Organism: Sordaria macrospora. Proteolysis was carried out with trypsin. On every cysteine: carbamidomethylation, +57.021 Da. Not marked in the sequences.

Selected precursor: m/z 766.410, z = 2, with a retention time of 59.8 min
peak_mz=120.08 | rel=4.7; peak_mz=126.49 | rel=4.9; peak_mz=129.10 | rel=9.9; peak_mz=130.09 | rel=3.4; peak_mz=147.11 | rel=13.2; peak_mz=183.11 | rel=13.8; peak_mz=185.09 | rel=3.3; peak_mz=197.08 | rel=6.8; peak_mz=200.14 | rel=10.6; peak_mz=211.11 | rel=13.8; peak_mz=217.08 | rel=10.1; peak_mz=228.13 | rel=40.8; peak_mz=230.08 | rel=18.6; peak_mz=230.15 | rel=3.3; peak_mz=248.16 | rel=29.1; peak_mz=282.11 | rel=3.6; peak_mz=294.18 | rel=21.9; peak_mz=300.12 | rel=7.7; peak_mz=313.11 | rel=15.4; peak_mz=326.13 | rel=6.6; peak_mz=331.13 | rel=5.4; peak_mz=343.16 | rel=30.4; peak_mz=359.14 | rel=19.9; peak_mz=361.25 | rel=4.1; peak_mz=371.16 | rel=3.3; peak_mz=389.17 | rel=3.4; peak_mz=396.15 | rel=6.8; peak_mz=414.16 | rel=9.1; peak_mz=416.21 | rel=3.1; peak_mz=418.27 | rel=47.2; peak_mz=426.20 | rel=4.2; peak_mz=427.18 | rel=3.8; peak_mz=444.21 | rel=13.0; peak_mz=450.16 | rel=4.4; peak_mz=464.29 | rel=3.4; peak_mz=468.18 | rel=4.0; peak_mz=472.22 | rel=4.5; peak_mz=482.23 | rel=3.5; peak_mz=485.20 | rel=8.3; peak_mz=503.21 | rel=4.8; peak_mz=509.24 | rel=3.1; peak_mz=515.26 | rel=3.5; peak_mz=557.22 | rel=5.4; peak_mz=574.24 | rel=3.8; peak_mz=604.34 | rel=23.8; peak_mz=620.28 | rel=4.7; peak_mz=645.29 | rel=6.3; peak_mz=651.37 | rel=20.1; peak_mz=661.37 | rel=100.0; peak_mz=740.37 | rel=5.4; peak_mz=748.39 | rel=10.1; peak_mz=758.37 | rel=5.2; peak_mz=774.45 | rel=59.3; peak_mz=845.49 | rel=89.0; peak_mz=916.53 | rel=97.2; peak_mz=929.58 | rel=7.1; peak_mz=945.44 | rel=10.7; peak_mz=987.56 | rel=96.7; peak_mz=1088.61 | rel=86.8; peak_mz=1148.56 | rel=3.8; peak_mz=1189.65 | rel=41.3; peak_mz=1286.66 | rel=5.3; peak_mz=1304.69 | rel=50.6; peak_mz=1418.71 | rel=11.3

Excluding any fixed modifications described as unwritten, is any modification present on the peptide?
The answer is no.

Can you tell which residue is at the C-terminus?
That is lysine (K).

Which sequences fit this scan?
INDTTAAALGWGITK
ID confidence: 0.99

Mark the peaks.
147.11	y1
248.16	y2
361.25	y3
418.27	y4
604.34	y5
661.37	y6
774.45	y7
845.49	y8
916.53	y9
987.56	y10
1088.61	y11
1189.65	y12
1304.69	y13
1418.71	y14
228.13	b2
343.16	b3
444.21	b4
758.37	b8
129.10	y1-H2O
130.09	y1-NH3
230.15	y2-H2O
1286.66	y13-H2O
211.11	b2-NH3
326.13	b3-NH3
426.20	b4-H2O
427.18	b4-NH3
200.14	a2
416.21	a4
217.08	internal DT
230.08	internal ND
313.11	internal NDT-H2O
331.13	internal NDT
389.17	internal DTTA

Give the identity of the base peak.
The ion observed at m/z 661.37 is y6. It represents the last 6 residues (GWGITK), charge 1+.

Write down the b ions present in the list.
b2, b3, b4 and b8.

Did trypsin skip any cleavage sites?
Count: 0.